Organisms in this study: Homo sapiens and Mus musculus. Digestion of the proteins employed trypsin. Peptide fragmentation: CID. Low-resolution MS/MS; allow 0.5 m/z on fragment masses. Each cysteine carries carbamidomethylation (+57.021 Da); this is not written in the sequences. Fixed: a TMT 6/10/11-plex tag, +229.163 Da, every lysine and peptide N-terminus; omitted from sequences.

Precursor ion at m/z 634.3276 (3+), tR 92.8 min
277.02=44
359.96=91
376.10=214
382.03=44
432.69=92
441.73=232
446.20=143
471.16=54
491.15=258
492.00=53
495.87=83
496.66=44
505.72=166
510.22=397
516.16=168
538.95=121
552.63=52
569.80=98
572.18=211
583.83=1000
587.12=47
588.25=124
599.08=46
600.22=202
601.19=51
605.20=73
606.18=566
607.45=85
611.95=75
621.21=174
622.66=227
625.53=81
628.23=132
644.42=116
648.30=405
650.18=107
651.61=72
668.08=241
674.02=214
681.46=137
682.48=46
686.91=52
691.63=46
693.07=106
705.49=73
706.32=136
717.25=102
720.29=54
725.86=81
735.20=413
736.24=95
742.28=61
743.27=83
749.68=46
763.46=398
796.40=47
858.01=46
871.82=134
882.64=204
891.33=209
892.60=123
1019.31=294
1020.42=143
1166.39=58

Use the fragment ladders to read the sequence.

Precursor m/z 634.3276, charge 3+, neutral mass 1899.961 Da.

We read the y series from the C-terminus, starting from water plus a proton (19.018):
y1 376.10: +357.08 = K(+229.16)
y2 491.15: +115.05 = D
y3 606.18: +115.03 = D
y4 735.20: +129.02 = E
End of the y ladder to MH+: 1165.77 = unidentified residues

Here is the b series, read from the N-terminus and starting from a proton (1.007):
b2 471.16: +470.15 = a gap that may be L/I + Q, after taking off the terminal +229.16 (this step gives no order)
b3 600.22: +129.06 = E
b5 891.33: +291.11 = a gap that may be C(+57.02) + M, or Q + Y (this step gives no order)
b6 1019.31: +127.98 = Q
b7 1166.39: +147.08 = F

From these steps alone: [470.15 Da]E[291.11 Da]QFEDDK.

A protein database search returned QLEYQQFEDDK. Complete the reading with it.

The gap of 470.15 is (+229.16)-QL, calculated 470.306.
The gap of 291.11 is YQ, calculated 291.122.
Peptide mass: 1899.962 Da (calculated).

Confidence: 99%
What each peak is: y1 (376.10); y5-H2O++ (432.69); y5++ (441.73); b5++ (446.20); b2 (471.16); y2 (491.15); y2 isotope (492.00); y6++ (505.72); b6++ (510.22); y7++ (569.80); a3 (572.18); b7++ (583.83); y3-H2O (588.25); b3 (600.22); b3 isotope (601.19); y3 (606.18); parent-H2O+++ (628.23); b8++ (648.30); y4-H2O (717.25); y4 (735.20); y4 isotope (736.24); b10++ (763.46); b5 (891.33); b6 (1019.31); b6 isotope (1020.42); b7 (1166.39)